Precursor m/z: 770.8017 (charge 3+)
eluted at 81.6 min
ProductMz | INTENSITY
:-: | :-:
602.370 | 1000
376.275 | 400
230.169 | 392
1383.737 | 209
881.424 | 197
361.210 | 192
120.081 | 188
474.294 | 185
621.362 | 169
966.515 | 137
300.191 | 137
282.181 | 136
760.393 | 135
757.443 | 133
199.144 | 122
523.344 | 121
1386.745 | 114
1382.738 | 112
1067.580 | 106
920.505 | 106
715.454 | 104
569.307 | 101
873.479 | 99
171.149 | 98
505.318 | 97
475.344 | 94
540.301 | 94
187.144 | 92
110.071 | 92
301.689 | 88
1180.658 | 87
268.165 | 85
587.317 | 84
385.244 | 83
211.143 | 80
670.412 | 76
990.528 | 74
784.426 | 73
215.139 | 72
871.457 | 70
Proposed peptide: VVTIAPGLFATPLLTTLPEK(+229.16)
P(correct): 90%
Mass error: +0.8 ppm
Cleavages seen: 6 of 19
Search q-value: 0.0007
Organism: Mus musculus
Precursor neutral mass: 2309.383 Da
Annotation:
y3	602.370
y1	376.275
tag ion	230.169
imm(F)	120.081
b3	300.191
b3-H2O	282.181
b2	199.144
y4	715.454
a2	171.149
y2	505.318
y3²⁺	301.689
internal-PGL	268.165
internal-PGLFAT	587.317
internal-VTIA	385.244

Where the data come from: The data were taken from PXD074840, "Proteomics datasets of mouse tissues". Sampled organism(s): Mus musculus. Recorded for this sample: strain: C57BL/6N; sex: male and female mixed in TMT set. Proteins were proteolysed with trypsin. Fragmentation by HCD; spectra measured on Orbitrap Exploris 240.